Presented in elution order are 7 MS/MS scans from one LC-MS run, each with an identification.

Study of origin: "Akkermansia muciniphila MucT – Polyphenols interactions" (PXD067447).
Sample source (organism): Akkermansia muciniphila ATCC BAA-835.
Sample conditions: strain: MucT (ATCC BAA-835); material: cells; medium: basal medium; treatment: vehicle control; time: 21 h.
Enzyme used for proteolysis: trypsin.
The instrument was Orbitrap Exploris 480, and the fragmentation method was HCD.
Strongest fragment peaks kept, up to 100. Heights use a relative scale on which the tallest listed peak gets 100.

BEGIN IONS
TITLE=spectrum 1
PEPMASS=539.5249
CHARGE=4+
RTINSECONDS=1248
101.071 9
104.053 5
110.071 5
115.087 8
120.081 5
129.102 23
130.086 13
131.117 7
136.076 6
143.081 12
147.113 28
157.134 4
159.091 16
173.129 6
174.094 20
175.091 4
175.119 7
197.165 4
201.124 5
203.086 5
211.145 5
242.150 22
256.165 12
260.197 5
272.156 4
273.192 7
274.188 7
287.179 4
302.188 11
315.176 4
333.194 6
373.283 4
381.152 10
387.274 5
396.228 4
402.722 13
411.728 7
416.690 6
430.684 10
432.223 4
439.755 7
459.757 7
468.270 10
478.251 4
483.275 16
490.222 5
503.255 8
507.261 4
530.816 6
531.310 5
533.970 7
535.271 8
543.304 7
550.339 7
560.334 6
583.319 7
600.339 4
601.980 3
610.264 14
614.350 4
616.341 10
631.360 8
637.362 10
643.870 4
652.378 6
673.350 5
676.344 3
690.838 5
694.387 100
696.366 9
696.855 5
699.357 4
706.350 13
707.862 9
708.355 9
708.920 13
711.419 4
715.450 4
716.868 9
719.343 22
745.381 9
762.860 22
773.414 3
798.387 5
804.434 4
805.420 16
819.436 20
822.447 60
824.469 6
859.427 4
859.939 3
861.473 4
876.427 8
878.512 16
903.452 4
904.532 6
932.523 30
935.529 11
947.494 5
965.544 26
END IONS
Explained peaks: 147.113 -> y1 +K, 333.194 -> y2 +W, 507.261 -> y4 +SS, 610.264 -> y5 +C, 690.838 -> y12(2+), 719.343 -> y13(2+) +G, 762.860 -> y14(2+) +S, 798.387 -> y15(2+) +A, 560.334 -> b5, 631.360 -> b6 +A, 673.350 -> b13(2+), 716.868 -> b14(2+) +S, 478.251 -> b14(3+), 773.414 -> b15(2+) +I, 129.102 -> y1-H2O, 130.086 -> y1-NH3, 490.222 -> y4-NH3, 543.304 -> b5-NH3, 272.156 -> b5-NH3(2+), 614.350 -> b6-NH3, 707.862 -> b14-H2O(2+), 708.355 -> b14-NH3(2+), 859.427 -> b17-H2O(2+), 535.271 -> prec-NH3(4+), 120.081 -> imm(F), 159.091 -> imm(W)
Top hit: KRFGAASGGIREDSICSSWK - firm
PTMs: none
Error: +3.0 ppm
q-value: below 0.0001
Precursor neutral mass: 2154.070 Da
Looks chimeric with: AALQGSYIVR (2+, m/z 539.31): 143.081 -> b2, 175.119 -> y1, 256.165 -> b3, 274.188 -> y2, 387.274 -> y3, 550.339 -> y4, 694.387 -> y6, 822.447 -> y7, 935.529 -> y8

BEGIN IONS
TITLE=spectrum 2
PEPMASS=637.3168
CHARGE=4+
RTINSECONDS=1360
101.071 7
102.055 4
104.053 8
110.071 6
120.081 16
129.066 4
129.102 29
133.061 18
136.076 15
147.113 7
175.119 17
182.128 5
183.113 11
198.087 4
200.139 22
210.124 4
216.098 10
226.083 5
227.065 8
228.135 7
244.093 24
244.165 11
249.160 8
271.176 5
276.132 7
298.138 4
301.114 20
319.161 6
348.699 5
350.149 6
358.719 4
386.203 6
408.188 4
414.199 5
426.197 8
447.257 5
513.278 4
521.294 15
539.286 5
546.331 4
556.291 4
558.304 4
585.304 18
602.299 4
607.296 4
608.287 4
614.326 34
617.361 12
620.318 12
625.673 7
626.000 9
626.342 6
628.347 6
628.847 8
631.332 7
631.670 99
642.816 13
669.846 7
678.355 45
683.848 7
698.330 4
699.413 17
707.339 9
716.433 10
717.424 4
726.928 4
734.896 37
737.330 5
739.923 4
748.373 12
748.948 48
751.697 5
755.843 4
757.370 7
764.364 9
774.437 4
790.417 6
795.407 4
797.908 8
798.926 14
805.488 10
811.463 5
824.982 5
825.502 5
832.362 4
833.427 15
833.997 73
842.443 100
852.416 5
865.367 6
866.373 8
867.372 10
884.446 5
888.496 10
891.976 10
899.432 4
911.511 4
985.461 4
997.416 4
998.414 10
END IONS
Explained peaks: 175.119 -> y1 +R, 348.699 -> y5(2+), 513.278 -> y8(2+) +LTD, 585.304 -> y10(2+) +GS, 642.816 -> y11(2+) +D, 707.339 -> y12(2+) +E, 764.364 -> y13(2+) +N, 757.370 -> y19(3+), 888.496 -> b7, 698.330 -> y12-H2O(2+), 755.843 -> y13-NH3(2+), 249.160 -> a2, 102.055 -> imm(E), 104.053 -> imm(M), 110.071 -> imm(H), 136.076 -> imm(Y)
Top hit: YLVREINMNEDGSLTDVHERR - good
PTMs: none
Error: +1.5 ppm
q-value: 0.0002
Precursor neutral mass: 2545.238 Da

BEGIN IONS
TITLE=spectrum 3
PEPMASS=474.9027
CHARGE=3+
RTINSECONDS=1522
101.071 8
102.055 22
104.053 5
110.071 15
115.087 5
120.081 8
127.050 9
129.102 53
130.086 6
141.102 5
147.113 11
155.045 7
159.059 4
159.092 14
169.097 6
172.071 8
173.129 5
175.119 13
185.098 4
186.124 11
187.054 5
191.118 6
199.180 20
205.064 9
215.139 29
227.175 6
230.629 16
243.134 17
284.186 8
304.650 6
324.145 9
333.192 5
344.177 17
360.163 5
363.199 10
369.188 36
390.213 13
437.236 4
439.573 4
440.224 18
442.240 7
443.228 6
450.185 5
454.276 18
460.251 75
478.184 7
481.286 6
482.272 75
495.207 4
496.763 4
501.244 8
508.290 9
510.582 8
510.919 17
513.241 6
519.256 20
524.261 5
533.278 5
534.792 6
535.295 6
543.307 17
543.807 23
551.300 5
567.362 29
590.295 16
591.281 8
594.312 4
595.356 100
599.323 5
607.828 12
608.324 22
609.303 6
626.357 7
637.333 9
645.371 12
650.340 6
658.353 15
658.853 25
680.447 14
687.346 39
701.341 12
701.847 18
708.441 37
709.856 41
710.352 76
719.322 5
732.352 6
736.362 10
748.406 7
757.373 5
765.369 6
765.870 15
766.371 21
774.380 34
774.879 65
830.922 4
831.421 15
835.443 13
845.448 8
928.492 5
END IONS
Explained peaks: 147.113 -> y1 +K, 333.192 -> y2 +W, 390.213 -> y3 +G, 519.256 -> y4 +E, 590.295 -> y5 +A, 687.346 -> y6 +P, 344.177 -> y6(2+), 928.492 -> y8 +LQ, 533.278 -> y9(2+) +H, 172.071 -> b2 +GN, 495.207 -> b4 +WH, 304.650 -> b5(2+) +L, 129.102 -> y1-H2O, 130.086 -> y1-NH3, 501.244 -> y4-H2O, 155.045 -> b2-NH3, 478.184 -> b4-NH3, 719.322 -> b6-NH3, 360.163 -> b6-NH3(2+), 101.071 -> imm(Q), 102.055 -> imm(E), 110.071 -> imm(H), 159.092 -> imm(W)
Top hit: GNWHLQPAEGWK - good
PTMs: none
Error: +1.6 ppm
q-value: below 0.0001
Precursor neutral mass: 1421.686 Da

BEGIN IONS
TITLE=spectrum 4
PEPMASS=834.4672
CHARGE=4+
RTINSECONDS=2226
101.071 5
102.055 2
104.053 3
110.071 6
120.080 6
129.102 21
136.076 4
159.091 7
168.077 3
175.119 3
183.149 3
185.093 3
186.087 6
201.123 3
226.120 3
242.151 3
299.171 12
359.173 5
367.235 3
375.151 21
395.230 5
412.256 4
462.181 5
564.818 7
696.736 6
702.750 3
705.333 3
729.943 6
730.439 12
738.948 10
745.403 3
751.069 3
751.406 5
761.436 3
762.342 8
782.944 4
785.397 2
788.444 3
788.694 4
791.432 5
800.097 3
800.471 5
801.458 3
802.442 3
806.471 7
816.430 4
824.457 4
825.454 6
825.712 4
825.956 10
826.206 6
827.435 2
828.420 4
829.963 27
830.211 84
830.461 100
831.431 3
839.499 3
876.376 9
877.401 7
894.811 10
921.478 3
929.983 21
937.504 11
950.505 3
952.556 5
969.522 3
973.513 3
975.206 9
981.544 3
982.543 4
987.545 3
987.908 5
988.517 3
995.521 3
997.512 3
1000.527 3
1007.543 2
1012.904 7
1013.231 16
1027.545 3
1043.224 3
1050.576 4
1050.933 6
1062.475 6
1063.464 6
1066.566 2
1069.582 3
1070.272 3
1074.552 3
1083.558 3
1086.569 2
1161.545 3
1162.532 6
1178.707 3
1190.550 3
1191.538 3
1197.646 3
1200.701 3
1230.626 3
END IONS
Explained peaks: 375.151 -> y4, 462.181 -> y5 +S, 1230.626 -> y12, 929.983 -> y17(2+), 1086.569 -> y20(2+) +VVD, 894.811 -> y25(3+), 937.504 -> y26(3+) +K, 975.206 -> y27(3+) +I, 1012.904 -> y28(3+) +L, 1050.576 -> y29(3+) +I, 1069.582 -> y30(3+) +G, 186.087 -> b2 +QG, 299.171 -> b3 +I, 412.256 -> b4 +L, 738.948 -> b14(2+), 921.478 -> y17-NH3(2+), 168.077 -> b2-H2O, 395.230 -> b4-NH3, 729.943 -> b14-H2O(2+), 730.439 -> b14-NH3(2+), 101.071 -> a1, 829.963 -> prec-H2O(4+), 830.211 -> prec-NH3(4+), 120.080 -> imm(F), 830.461 -> prec-NH3(4+) 13C, 1013.231 -> y28(3+) 13C
Top hit: QGILIKGTPVRVVDIRPFDLVVVKDDSPSGD - good
PTMs: none
Error: +3.0 ppm
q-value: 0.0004
Precursor neutral mass: 3333.840 Da

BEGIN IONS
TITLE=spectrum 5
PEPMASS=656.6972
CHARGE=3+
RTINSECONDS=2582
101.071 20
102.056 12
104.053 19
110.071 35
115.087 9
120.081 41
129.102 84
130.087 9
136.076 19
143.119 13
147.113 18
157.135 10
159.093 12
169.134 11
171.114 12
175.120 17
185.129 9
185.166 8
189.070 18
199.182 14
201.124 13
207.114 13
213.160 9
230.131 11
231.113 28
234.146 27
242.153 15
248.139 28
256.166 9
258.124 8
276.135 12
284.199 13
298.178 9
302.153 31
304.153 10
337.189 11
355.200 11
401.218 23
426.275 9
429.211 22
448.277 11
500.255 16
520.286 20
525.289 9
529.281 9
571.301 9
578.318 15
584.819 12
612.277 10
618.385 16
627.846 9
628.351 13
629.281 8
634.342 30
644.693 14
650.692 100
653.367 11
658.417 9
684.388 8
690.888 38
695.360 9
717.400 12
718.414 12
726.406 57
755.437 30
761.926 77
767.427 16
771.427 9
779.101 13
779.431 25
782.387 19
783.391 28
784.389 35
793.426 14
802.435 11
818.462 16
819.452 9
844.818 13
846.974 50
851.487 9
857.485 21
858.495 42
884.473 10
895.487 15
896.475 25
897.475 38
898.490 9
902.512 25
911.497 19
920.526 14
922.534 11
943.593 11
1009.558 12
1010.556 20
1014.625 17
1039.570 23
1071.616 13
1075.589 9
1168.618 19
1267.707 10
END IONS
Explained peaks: 147.113 -> y1 +K, 234.146 -> y2 +S, 448.277 -> y4 +TL, 618.385 -> y6 +GI, 755.437 -> y7 +H, 902.512 -> y8 +F, 1039.570 -> y9 +H, 520.286 -> y9(2+), 1168.618 -> y10 +E, 634.342 -> y11(2+) +V, 690.888 -> y12(2+) +L, 726.406 -> y13(2+) +A, 761.926 -> y14(2+) +A, 818.462 -> y15(2+) +L, 846.974 -> y16(2+) +G, 276.135 -> b2 +QF, 911.497 -> b17(2+), 129.102 -> y1-H2O, 130.087 -> y1-NH3, 717.400 -> y13-H2O(2+), 258.124 -> b2-H2O, 429.211 -> b4-NH3, 500.255 -> b5-NH3, 695.360 -> b13-H2O(2+), 802.435 -> b15-H2O(2+), 101.071 -> a1, 248.139 -> a2, 650.692 -> prec-H2O(3+), 143.119 -> GL-CO internal, 157.135 -> LA-CO internal, 171.114 -> GL internal, 185.129 -> LA internal, 185.166 -> LV-CO internal, 201.124 -> LS internal, 213.160 -> LV internal, 242.153 -> GLA internal, 256.166 -> LAA internal, 284.199 -> ALV internal, 102.056 -> imm(E), 110.071 -> imm(H), 120.081 -> imm(F)
Top hit: QFGLAALVEHFHGITLSK - firm
PTMs: none
Error: +3.5 ppm
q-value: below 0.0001
Precursor neutral mass: 1967.070 Da

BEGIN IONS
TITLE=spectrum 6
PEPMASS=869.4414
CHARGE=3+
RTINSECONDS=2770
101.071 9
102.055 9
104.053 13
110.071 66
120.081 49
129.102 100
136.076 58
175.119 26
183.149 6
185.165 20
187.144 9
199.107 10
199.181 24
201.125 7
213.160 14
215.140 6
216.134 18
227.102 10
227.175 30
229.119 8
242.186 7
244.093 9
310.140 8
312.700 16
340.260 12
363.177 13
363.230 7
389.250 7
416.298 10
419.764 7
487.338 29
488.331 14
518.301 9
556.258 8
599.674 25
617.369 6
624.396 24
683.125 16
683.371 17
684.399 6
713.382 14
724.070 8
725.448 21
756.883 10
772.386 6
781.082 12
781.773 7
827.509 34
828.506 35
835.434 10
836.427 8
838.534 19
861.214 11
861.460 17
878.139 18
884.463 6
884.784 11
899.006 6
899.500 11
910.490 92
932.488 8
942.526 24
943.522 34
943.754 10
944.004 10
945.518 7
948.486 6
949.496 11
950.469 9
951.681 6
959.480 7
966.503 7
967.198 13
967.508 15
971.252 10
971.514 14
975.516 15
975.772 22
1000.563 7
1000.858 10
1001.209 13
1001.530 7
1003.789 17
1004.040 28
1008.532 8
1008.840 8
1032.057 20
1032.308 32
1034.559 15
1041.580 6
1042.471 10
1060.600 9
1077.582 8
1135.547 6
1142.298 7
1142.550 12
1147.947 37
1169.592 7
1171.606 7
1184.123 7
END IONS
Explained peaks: 175.119 -> y1 +R, 389.250 -> y3 +IT, 942.526 -> y8, 213.160 -> b2 +IV, 518.301 -> b5 +YAA, 948.486 -> b9, 185.165 -> a2, 102.055 -> imm(E), 104.053 -> imm(M), 136.076 -> imm(Y)
Top hit: IVYAAIDMANEGTDSIDPLEVITR - good
PTMs: none
Error: +3.0 ppm
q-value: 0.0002
Precursor neutral mass: 2605.302 Da

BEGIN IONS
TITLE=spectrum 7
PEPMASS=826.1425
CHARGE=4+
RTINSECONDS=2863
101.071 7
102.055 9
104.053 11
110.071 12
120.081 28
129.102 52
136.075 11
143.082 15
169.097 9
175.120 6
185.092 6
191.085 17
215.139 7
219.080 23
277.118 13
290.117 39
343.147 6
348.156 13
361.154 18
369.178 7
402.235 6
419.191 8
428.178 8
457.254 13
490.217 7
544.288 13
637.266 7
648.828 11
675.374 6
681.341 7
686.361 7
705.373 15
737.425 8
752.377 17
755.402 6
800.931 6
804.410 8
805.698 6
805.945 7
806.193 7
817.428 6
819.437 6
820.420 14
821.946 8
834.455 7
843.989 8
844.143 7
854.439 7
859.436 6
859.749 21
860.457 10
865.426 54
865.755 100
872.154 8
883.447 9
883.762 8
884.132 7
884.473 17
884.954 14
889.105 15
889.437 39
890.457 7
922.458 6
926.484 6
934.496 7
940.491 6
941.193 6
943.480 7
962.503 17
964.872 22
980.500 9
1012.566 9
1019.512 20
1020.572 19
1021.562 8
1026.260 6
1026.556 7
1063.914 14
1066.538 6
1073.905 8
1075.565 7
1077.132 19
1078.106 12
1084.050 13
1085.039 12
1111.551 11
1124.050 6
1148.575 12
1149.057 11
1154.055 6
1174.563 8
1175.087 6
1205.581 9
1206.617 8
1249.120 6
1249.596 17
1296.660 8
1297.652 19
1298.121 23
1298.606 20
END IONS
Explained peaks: 175.120 -> y1 +R, 457.254 -> y4 +PQG, 544.288 -> y5 +S, 681.341 -> y6 +H, 752.377 -> y7 +A, 980.500 -> y9 +LD, 1111.551 -> y10 +M, 1296.660 -> y12 +GK, 648.828 -> y12(2+), 705.373 -> y13(2+) +L, 884.473 -> y16(2+) +MQV, 962.503 -> y18(2+) +GV, 1019.512 -> y19(2+) +N, 1084.050 -> y20(2+) +E, 1148.575 -> y21(2+) +E, 1205.581 -> y22(2+) +N, 1249.120 -> y23(2+) +S, 1297.652 -> y24(2+) +P, 865.426 -> y24(3+), 889.105 -> y25(3+) +A, 219.080 -> b2 +SM, 290.117 -> b3 +A, 361.154 -> b4 +A, 637.266 -> b6 +FE, 343.147 -> b4-H2O, 490.217 -> b5-H2O, 191.085 -> a2, 348.156 -> AFE internal, 428.178 -> PSNE internal, 101.071 -> imm(Q), 102.055 -> imm(E), 104.053 -> imm(M), 110.071 -> imm(H), 120.081 -> imm(F), 865.755 -> y24(3+) 13C, 889.437 -> y25(3+) 13C
Top hit: SMAAFEAPSNEENGVMQVLGKMLDAHSPQGR - firm
PTMs: none
Error: +2.5 ppm
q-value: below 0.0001
Precursor neutral mass: 3300.541 Da